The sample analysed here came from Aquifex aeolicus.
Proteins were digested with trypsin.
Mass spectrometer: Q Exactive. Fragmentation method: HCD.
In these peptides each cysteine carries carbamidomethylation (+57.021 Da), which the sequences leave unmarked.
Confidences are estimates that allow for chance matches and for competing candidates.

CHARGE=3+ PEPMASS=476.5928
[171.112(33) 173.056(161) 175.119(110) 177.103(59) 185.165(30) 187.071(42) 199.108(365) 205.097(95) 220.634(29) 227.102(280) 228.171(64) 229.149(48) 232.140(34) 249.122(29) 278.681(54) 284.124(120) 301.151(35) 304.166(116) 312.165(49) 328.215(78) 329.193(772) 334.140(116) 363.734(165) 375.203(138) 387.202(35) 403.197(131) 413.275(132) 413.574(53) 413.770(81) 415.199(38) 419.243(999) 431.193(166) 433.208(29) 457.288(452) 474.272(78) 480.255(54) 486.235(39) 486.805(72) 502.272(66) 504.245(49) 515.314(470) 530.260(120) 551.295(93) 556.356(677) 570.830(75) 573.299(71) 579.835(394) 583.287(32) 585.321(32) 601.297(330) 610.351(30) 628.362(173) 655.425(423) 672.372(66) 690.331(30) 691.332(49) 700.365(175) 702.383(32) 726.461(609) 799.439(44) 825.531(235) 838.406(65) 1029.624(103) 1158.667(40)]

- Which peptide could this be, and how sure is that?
  GDPEGFVAVVKPGR
Reliability: firm, 99%
Could also be: none in contention

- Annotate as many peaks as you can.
  y12+++ = 419.243 | y3 = 329.193 | y5 = 556.356 | y7 = 726.461 | y10++ = 515.314 | y4 = 457.288 | y6 = 655.425 | y11++ = 579.835 | PE-CO internal = 199.108 | PEGFVA internal = 601.297 | PE internal = 227.102 | y8 = 825.531 | y12++ = 628.362 | PEGF internal = 431.193 | y7++ = 363.734 | b2 = 173.056 | GFVA internal = 375.203 | PEGFV internal = 530.260 | PEG internal = 284.124 | EGF internal = 334.140 | GFV internal = 304.166 | y1 = 175.119 | y10 = 1029.624 | GF internal = 205.097 | y6++ = 328.215 | y11-H2O++ = 570.830 | y9++ = 486.805 | VK internal = 228.171 | GF-CO internal = 177.103 | y5++ = 278.681 | y3-NH3 = 312.165 | y4++ = 229.149 | EG internal = 187.071 | y11 = 1158.667 | y2 = 232.140 | VA internal = 171.112 | y4-NH3++ = 220.634 | EGFV internal = 433.208